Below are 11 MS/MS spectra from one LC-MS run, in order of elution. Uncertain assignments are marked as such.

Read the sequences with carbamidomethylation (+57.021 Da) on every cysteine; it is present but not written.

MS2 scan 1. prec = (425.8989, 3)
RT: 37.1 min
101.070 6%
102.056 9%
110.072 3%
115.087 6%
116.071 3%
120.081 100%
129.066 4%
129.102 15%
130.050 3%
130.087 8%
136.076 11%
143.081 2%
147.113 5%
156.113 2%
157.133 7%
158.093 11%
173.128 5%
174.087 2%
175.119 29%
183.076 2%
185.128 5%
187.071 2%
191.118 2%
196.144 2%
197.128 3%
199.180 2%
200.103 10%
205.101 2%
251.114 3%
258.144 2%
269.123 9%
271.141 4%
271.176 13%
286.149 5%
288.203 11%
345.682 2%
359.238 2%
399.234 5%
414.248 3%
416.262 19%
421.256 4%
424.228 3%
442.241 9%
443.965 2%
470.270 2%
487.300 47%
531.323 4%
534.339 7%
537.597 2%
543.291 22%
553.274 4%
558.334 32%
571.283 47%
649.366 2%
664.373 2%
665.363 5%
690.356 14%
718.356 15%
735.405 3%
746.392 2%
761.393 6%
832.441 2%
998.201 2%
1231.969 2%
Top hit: ERVGEFAAQIR [0.99]
Fragment ions: imm F 120.081 | y4 487.300 | b5 571.283 | y5 558.334 | y1 175.119 | a5 543.291 | y3 416.262 | b6 718.356 | a6 690.356 | y2-NH3 271.176 | y1-NH3 158.093 | y2 288.203 | internal-AQ 200.103 | b2-NH3 269.123 | b4 442.241 | a1 102.056 | imm Q 101.070 | internal-AA-CO 115.087 | y3-NH3 399.234 | b2 286.149 | internal-AAQ 271.141 | b5-H2O 553.274 | b4-H2O 424.228 | a4 414.248 | internal-AA 143.081 | internal-GE 187.071 | y4-NH3 470.270

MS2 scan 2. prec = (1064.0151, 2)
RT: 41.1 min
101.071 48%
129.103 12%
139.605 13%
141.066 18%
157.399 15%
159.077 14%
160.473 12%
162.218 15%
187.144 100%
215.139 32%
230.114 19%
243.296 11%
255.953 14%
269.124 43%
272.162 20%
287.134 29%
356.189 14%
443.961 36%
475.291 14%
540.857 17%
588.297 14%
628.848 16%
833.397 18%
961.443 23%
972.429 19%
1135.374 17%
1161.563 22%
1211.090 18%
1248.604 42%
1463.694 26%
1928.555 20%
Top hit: TLGTQYSQSSIQDENNTLK [0.90]
Fragment ions: a2 187.144 | imm Q 101.071 | internal-GTQ-H2O 269.124 | y11 1248.604 | b2 215.139 | internal-GTQ 287.134 | y13 1463.694 | y8 961.443 | y10 1161.563 | b3 272.162 | internal-TQ 230.114 | internal-GT-H2O 141.066 | y7 833.397 | y4 475.291 | internal-GT 159.077 | y1-H2O 129.103

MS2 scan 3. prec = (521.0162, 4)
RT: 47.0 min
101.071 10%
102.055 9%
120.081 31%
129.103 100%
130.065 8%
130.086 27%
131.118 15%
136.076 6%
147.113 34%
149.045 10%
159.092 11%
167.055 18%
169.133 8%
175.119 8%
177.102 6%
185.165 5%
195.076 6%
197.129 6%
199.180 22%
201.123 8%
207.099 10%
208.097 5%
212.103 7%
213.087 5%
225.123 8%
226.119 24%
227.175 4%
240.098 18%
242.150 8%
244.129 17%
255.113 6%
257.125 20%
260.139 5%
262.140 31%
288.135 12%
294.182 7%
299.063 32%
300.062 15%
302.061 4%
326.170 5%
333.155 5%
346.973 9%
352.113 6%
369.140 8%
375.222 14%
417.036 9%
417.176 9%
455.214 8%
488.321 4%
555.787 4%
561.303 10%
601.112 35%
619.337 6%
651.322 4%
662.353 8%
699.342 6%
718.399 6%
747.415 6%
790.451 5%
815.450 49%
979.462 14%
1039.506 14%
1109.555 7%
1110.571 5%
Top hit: IQQEMDKVGFDKTWIDK [0.99]
Fragment ions: y1-H2O 129.103 | y1 147.113 | imm F 120.081 | y2 262.140 | y1-NH3 130.086 | y2-H2O 244.129 | y3 375.222 | imm W 159.092 | y4 561.303 | imm Q 101.071 | imm E 102.055 | y5 662.353 | b2 242.150 | b2-NH3 225.123 | y9 1109.555 | y6 790.451

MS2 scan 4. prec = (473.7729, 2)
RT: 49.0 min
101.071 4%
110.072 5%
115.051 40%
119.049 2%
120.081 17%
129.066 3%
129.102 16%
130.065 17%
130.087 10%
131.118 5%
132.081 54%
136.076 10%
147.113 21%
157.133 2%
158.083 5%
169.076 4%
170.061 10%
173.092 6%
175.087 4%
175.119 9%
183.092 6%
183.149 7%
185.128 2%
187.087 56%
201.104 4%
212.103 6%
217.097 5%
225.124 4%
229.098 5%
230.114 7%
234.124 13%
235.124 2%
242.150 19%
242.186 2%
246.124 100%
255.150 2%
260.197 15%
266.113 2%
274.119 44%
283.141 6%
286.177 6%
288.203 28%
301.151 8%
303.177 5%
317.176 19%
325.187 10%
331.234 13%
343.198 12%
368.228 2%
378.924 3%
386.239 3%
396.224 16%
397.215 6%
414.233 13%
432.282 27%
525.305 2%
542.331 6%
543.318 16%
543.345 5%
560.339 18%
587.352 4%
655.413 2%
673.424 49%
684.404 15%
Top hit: SWIQTALK [0.99]
Fragment ions: a2 246.124 | y6 673.424 | b2 274.119 | y4 432.282 | y1 147.113 | y5 560.339 | y5-NH3 543.318 | y1-H2O 129.102 | y2 260.197 | y3 331.234 | internal-IQTA 414.233 | internal-IQT 343.198 | internal-IQT-H2O 325.187 | y1-NH3 130.087 | internal-QTA 301.151 | y5-H2O 542.331 | internal-QTA-H2O 283.141 | internal-TAL 286.177 | imm Q 101.071 | y6-H2O 655.413 | y2-H2O 242.186

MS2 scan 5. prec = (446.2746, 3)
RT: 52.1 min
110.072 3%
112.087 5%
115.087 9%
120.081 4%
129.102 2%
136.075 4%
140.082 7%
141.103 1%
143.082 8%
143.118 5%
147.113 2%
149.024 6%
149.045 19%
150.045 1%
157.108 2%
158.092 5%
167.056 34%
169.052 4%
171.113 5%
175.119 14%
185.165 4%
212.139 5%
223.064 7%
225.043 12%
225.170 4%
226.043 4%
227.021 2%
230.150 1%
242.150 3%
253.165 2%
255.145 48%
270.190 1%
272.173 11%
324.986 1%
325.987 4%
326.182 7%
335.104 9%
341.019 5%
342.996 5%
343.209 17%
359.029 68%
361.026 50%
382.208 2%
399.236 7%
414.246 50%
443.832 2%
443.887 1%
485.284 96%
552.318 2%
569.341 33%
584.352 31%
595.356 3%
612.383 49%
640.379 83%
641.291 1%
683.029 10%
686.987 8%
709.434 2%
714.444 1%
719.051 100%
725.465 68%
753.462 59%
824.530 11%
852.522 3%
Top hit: RLELGALVAAAPR [0.99]
Fragment ions: y5 485.284 | b6 640.379 | a7 725.465 | b7 753.462 | y4 414.246 | a6 612.383 | y2-NH3 255.145 | b5 569.341 | y6 584.352 | y3 343.209 | y1 175.119 | a8 824.530 | y2 272.173 | internal-AA-CO 115.087 | internal-AA 143.082 | b3 399.236 | y3-NH3 326.182 | y1-NH3 158.092 | internal-LG-CO 143.118 | internal-LG 171.113 | imm R-NH3 112.087 | internal-LGA 242.150 | b8 852.522 | b2-NH3 253.165 | y1-H2O 157.108 | b3-NH3 382.208 | b5-NH3 552.318 | b2 270.190

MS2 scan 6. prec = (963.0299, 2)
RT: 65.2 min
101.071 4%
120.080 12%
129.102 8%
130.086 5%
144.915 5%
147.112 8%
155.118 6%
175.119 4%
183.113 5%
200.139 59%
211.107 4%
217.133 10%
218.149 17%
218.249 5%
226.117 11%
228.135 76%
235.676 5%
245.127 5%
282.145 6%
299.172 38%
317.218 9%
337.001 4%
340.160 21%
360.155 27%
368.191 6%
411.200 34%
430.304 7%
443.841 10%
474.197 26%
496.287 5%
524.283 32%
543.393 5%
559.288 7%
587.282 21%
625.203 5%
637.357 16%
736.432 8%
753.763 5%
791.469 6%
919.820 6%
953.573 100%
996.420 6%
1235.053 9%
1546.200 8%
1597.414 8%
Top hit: NLASPFDNIPQNAIIVAK [0.90]
Fragment ions: y9 953.573 | b2 228.135 | a2 200.139 | b3 299.172 | internal-PQNA 411.200 | internal-PQNAI 524.283 | internal-PFD 360.155 | internal-PFDN 474.197 | internal-PQN 340.160 | internal-PFDNI 587.282 | y2 218.149 | imm F 120.080 | internal-PQ 226.117 | internal-PF-CO 217.133 | y3 317.218 | y1-H2O 129.102 | y1 147.112 | y4 430.304 | b4-H2O 368.191 | b3-NH3 282.145 | y1-NH3 130.086 | internal-PF 245.127 | y5 543.393 | imm Q 101.071 | b2-NH3 211.107

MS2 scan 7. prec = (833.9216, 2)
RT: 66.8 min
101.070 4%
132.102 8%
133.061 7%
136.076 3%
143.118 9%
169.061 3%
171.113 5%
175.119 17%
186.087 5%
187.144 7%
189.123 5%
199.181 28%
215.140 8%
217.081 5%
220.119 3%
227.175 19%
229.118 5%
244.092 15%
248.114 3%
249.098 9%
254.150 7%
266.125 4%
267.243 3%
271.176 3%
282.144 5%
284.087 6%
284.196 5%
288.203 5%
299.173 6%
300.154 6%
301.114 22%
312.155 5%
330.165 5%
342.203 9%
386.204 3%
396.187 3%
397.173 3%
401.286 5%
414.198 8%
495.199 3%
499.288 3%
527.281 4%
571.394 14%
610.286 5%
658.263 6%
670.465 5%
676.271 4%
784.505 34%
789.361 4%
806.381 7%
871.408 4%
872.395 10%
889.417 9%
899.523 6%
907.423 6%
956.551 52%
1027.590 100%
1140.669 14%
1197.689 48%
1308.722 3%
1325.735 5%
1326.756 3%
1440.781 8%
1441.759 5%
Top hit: QHYTYLTIDTIEGI [0.90]
Fragment ions: b2-NH3 249.098 | b7-H2O 889.417 | y1 132.102 | b6 806.381 | b7 907.423 | y3-H2O 300.154 | y2 189.123 | b10-NH3(2+) 610.286 | y2-H2O 171.113 | a1 101.070 | b2 266.125 | b6-NH3 789.361 | b5-NH3 676.271 | b2-H2O 248.114 | imm Y 136.076
Probable second peptide in the scan: LLDQGIAGDNVGLLLR, charge 2, m/z 833.98; its peaks: y1 175.119 | b2 227.175 | y2 288.203 | b3 342.203 | y3 401.286 | b5 527.281 | y5 571.394 | y6 670.465 | y7 784.505 | y9 956.551 | y10 1027.590 | y11 1140.669 | y12 1197.689 | y14 1440.781

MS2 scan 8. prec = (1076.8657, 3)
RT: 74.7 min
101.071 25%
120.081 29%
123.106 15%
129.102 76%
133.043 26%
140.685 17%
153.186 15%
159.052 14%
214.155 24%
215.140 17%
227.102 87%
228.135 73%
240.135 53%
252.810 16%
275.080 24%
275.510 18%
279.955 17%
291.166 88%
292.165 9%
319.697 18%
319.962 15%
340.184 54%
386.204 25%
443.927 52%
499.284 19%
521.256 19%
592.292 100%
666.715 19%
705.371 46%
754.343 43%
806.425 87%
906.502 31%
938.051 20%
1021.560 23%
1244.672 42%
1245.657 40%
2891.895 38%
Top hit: GTVQIFADYKEMLDVCNPEIVTIATESGK [0.90]
Fragment ions: y6 592.292 | y3 291.166 | y8 806.425 | y1-H2O 129.102 | internal-PEI 340.184 | b3-H2O 240.135 | y7 705.371 | y12 1244.672 | imm F 120.081 | imm C(cam) 133.043 | b4 386.204 | imm Q 101.071 | y5 521.256 | b5 499.284

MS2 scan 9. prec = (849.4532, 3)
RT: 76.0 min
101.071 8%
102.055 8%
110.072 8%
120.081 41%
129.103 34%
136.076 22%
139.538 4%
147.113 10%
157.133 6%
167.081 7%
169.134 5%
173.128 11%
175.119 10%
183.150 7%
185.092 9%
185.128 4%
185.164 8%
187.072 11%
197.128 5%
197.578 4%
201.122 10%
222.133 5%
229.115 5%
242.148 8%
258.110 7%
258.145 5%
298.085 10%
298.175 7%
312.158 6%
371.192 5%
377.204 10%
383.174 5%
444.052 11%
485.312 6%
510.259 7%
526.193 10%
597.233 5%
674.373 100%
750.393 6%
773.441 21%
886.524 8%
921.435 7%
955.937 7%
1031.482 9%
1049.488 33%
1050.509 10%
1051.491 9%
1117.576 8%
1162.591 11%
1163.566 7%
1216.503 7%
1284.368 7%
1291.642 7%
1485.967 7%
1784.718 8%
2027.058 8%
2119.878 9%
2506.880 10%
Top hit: KPDFLFDGEIQLDAALVPSITEK [0.90]
Fragment ions: y6 674.373 | imm F 120.081 | y1-H2O 129.103 | b9 1049.488 | y7 773.441 | y3 377.204 | y1 147.113 | b9-H2O 1031.482 | imm E 102.055 | y8 886.524 | imm Q 101.071 | internal-PSI 298.175 | internal-DAA 258.110 | internal-EIQ 371.192 | y2-H2O 258.145

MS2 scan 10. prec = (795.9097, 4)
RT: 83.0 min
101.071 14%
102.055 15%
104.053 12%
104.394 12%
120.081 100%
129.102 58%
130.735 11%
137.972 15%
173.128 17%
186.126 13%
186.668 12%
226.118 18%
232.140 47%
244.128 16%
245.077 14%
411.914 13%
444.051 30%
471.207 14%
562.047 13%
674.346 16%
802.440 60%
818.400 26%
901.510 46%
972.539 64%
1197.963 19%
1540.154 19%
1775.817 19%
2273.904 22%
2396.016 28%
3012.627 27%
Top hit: ESGNGSIVDKVIFTVSMDESLAVKDVVEGR [0.60] or other [0.40]
Fragment ions: imm F 120.081 | y9 972.539 | y7 802.440 | y2 232.140 | y8 901.510 | internal-DK 244.128 | y6 674.346 | a1 102.055 | internal-DE 245.077 | imm M 104.053

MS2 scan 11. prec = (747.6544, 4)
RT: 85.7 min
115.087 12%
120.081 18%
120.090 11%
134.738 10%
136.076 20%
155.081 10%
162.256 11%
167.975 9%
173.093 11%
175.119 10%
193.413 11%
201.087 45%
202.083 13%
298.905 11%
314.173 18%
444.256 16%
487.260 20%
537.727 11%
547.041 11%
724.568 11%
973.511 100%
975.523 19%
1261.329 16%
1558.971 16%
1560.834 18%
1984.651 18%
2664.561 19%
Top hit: AELLGLGQSLIYSIQNSNIPQMEVTLR [0.60] or other [0.40]
Fragment ions: y8 973.511 | b2 201.087 | y8(2+) 487.260 | imm Y 136.076 | b3 314.173 | internal-NS 202.083 | a2 173.093 | y1 175.119

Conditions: Sample conditions: material: cell pellet. Digested with trypsin. Data were collected on Q Exactive.